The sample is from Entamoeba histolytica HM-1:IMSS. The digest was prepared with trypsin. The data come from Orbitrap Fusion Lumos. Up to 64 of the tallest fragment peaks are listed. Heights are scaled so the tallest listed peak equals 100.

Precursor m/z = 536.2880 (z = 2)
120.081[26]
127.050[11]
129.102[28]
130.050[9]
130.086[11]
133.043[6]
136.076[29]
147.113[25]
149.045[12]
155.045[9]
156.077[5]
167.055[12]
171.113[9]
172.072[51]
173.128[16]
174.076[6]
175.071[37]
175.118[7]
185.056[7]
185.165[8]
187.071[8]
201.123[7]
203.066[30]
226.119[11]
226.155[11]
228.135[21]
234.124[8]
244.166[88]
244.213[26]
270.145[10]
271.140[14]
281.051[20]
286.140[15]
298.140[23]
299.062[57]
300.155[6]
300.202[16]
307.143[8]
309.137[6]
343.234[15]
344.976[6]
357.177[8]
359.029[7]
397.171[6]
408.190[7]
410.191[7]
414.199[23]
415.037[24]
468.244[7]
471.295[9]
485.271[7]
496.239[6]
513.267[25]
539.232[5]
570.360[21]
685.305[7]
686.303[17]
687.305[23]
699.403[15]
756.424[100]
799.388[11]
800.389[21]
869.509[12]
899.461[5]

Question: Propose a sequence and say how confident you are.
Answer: DSLGEVQVPK
Estimated confidence: confident

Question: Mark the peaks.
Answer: y1-18 129.10, y1-17 130.09, y1 147.11, a2 175.07, b2-18 185.06, b2 203.07, y2-18 226.16, y2 244.17, internal GEV 286.14, b3-18 298.14, internal LGE 300.16, y3 343.23, internal EVQ 357.18, internal GEVQ 414.20, y4 471.30, y5 570.36, y6 699.40, y7 756.42, y8 869.51